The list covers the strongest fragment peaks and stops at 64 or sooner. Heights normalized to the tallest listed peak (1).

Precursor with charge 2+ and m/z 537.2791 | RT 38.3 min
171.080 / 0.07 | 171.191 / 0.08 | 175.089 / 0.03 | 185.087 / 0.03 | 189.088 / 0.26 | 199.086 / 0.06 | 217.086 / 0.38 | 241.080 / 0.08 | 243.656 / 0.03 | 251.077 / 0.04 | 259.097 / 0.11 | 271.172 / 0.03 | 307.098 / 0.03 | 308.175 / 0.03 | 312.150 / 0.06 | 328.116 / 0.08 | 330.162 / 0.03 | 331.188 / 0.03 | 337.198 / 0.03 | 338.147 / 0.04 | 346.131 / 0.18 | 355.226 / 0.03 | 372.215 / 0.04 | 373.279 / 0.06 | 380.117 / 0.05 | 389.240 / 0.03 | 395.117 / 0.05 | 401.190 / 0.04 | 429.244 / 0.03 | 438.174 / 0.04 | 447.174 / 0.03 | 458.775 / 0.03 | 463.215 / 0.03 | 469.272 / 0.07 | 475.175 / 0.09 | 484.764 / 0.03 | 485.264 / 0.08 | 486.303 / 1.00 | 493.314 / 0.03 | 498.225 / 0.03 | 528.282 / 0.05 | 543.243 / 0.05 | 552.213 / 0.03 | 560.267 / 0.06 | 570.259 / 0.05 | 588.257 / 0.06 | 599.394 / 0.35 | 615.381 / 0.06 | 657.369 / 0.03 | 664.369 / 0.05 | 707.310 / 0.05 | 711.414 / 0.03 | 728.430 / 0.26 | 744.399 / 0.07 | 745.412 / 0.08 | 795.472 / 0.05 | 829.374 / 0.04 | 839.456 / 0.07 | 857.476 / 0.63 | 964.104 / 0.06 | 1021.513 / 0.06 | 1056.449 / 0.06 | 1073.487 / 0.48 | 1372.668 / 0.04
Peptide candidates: {"SEEELPTRL": "confident, 99%"}
Mods: none
Chemical formula: C45H76N12O18
Precursor error: +3.3 ppm
Bond coverage: 4 of 8
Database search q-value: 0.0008
From protein: G protein-coupled receptor kinase 6 (GRK6, P43250)
Residues: 568-576
Observed mass: 1072.544 Da
Order not shown by the fragments: S1-E2, P6-L9
Labelled peaks: [(486.303, "y4"), (857.476, "y7"), (217.086, "b2"), (599.394, "y5"), (728.430, "y6"), (189.088, "a2"), (346.131, "b3"), (259.097, "internal-EE"), (475.175, "b4"), (328.116, "b3-18"), (469.272, "y4-17"), (839.456, "y7-18"), (588.257, "b5"), (528.282, "p-18^2+"), (711.414, "y6-17"), (484.764, "y8-18^2+"), (463.215, "b8-17^2+"), (447.174, "a4"), (429.244, "y7^2+"), (271.172, "y2-17"), (243.656, "y4^2+")]

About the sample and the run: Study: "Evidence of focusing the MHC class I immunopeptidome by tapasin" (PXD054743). The sample analysed here came from Homo sapiens. Recorded for this sample: strain: LCL 721.220; material: B-lymphoblast cell line; genotype: HLA-B*44:05 with tapasin; extract: MHC class I immunoaffinity purified peptides, acid eluted; fraction: 4. Measurement was carried out with no protease digestion. Acquisition instrument: TripleTOF 5600.